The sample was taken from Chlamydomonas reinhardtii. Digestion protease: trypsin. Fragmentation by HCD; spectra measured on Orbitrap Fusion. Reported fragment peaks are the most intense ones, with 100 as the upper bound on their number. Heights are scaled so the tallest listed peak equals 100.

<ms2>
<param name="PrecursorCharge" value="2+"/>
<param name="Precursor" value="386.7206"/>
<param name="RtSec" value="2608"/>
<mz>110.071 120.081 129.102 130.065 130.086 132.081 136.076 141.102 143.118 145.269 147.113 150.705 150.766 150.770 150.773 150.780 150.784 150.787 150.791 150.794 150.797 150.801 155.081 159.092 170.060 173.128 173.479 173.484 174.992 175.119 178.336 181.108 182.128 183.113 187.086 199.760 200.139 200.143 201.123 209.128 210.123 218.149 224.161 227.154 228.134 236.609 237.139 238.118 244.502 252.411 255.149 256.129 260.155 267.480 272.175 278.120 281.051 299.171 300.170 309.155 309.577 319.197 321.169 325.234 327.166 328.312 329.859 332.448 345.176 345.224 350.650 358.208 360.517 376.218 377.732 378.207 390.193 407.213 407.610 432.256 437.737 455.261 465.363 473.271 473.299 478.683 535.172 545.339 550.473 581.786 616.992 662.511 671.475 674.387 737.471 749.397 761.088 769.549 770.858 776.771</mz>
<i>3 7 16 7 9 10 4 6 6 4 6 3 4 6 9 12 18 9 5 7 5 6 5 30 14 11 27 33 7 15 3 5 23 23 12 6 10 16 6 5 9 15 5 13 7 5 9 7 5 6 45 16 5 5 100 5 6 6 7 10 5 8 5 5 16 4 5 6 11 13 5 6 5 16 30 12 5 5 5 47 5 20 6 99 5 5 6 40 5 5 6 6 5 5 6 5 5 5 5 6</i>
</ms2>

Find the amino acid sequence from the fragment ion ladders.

The precursor at m/z 386.7206 with charge 2+ has a neutral mass of 771.427 Da.

y ladder, read from the C-terminal end, beginning with water plus a proton (19.018):
y1 147.113: +128.095 = K
y2 218.149: +71.036 = A
y3 319.197: +101.048 = T
y4 376.218: +57.021 = G
y5 473.271: +97.053 = P
Last y ion to whole peptide (MH+): 299.16 = perhaps L/I + W (order unknown)

Together the steps give [299.16 Da]PGTAK, with each open stretch written as its mass.

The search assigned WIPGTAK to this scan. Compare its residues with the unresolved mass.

WI accounts for the 299.16 gap (calc. 299.163).
Its calculated mass is 771.428 Da, and the precursor gives 771.427.

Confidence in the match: 0.99
Fragment annotation: 147.113 is y1 | 218.149 is y2 | 319.197 is y3 | 376.218 is y4 | 473.271 is y5 | 237.139 is y5++ | 300.170 is b2 | 129.102 is y1-H2O | 130.086 is y1-NH3 | 200.139 is y2-H2O | 201.123 is y2-NH3 | 358.208 is y4-H2O | 455.261 is y5-H2O | 228.134 is y5-H2O++ | 272.175 is a2 | 378.207 is precursor-NH3++ | 238.118 is PGT-H2O internal | 256.129 is PGT internal | 327.166 is PGTA internal | 159.092 is immonium W